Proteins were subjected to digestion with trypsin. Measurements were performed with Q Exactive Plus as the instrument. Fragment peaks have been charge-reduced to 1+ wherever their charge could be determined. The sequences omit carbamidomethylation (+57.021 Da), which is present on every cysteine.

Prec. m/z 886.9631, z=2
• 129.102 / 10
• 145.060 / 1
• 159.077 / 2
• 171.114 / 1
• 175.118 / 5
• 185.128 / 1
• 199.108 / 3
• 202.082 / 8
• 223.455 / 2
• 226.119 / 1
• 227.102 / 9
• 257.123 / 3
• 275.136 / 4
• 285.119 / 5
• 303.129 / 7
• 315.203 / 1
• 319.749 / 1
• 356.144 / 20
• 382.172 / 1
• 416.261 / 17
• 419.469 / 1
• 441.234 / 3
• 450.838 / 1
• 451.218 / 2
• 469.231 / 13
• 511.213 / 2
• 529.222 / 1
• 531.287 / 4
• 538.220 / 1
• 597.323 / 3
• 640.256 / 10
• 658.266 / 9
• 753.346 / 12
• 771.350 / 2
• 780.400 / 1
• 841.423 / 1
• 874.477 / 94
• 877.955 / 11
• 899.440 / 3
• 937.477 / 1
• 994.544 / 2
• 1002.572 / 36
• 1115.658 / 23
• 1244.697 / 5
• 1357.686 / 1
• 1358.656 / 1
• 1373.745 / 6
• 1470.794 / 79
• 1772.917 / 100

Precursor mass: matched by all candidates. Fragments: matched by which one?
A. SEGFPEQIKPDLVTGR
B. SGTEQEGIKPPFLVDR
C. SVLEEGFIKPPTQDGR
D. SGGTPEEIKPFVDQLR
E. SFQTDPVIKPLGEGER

D: SGGTPEEIKPFVDQLR. Matches (b and y ions) = 1 for A, 2 for B, 1 for C, 16 for D and 1 for E.

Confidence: almost certain, 99%
What each peak is:
175.118  y1
416.261  y3
531.287  y4
874.477  y7
1002.572  y8
1115.658  y9
1244.697  y10
1373.745  y11
1470.794  y12
145.060  b2
202.082  b3
303.129  b4
529.222  b6
658.266  b7
771.350  b8
899.440  b9
285.119  b4-18
382.172  b5-18
511.213  b6-18
640.256  b7-18
753.346  b8-18
275.136  a4
877.955  precursor-18^2
1772.917  precursor
159.077  internal-GT
171.114  internal-TP-28
199.108  internal-TP
227.102  internal-PE
356.144  internal-PEE
469.231  internal-PEEI
597.323  internal-PEEIK